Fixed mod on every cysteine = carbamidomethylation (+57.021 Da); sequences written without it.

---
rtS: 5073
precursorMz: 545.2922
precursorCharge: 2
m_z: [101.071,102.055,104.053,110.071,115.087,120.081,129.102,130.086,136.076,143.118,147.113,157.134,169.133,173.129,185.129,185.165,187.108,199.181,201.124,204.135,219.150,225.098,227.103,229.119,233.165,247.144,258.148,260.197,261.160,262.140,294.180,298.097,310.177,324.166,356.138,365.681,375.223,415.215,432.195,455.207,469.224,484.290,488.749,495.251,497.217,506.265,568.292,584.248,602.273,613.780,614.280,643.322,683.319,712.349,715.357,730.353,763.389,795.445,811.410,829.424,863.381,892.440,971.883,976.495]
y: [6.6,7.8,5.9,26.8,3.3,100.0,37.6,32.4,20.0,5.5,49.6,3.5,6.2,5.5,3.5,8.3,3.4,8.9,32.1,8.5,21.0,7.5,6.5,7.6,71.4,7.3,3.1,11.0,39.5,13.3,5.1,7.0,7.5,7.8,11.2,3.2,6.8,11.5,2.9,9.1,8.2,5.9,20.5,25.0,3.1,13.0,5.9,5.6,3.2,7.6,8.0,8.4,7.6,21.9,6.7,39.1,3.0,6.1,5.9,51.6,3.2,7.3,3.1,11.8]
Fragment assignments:
147.11 y1
262.14 y2
375.22 y3
506.27 y4
643.32 y5
730.35 y6
365.68 y6^2
829.42 y7
415.22 y7^2
976.50 y8
488.75 y8^2
261.16 b2
715.36 b6
129.10 y1-H2O
130.09 y1-NH3
712.35 y6-H2O
811.41 y7-H2O
233.17 a2
187.11 internal VS
201.12 internal ID-CO
219.15 internal FV-CO
225.10 internal SH
229.12 internal ID
247.14 internal FV
324.17 internal VSH
356.14 internal SHM
455.21 internal VSHM
469.22 internal SHMI
497.22 internal HMID
104.05 immonium M
110.07 immonium H
120.08 immonium F
Candidate sequences:
#1 LFVSHMIDK (confident)
Modified residues: none
Chemical formula: C50H80N12O13S
Calculated monoisotopic mass: 1088.5689 Da
Precursor mass error: +0.9 ppm
Cleavages seen: 8 of 8
Source protein: Cytochrome P450 2J2 (CYP2J2, P51589)
Residues: 256-264
Precursor neutral mass: 1088.570 Da
Residues whose order the peaks leave open: none

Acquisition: In terms of species, the sample is from Homo sapiens. The protein sample was treated with trypsin for digestion. Fragmentation type: HCD.